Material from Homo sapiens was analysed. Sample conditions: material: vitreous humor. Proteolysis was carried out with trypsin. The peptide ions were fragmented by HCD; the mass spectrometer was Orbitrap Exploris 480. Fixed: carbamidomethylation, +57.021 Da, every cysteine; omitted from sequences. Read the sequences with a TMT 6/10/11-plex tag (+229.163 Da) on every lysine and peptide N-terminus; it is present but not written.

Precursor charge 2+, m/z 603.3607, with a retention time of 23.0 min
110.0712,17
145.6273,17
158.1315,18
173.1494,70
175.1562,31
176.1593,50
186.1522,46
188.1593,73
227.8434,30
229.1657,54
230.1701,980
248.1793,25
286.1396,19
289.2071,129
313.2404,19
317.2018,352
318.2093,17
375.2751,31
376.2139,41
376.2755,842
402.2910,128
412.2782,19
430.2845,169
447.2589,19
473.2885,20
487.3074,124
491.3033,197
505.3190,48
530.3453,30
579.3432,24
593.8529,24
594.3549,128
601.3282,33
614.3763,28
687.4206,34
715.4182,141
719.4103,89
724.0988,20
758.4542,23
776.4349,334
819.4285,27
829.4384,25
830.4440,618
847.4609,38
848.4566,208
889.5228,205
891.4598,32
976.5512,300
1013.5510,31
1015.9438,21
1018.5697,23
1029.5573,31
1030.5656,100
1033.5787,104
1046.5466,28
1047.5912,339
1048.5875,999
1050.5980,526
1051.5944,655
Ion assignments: {"y1 +K": 376.2755, "y2 +D": 491.3033, "y4 +DI": 719.4103, "y5 +G": 776.4349, "y6 +L": 889.5228, "b1 +S": 317.2018, "b2 +L": 430.2845, "b3 +G": 487.3074, "b5 +DI": 715.4182, "b6 +D": 830.4440, "y2-H2O": 473.2885, "b2-H2O": 412.2782, "a1": 289.2071, "a2": 402.2910, "a5": 687.4206, "prec-H2O++": 594.3549, "int LGD": 286.1396, "whole tag": 230.1701}
Proposed sequence: SLGDIDK (strong, 95%)
Modified residues: only the fixed ones
Molecular formula: C47[13C]8H94N10[15N]2O17
Matched intensity: 51%
Bond coverage: 5 of 6
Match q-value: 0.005
Observed mass: 1204.707 Da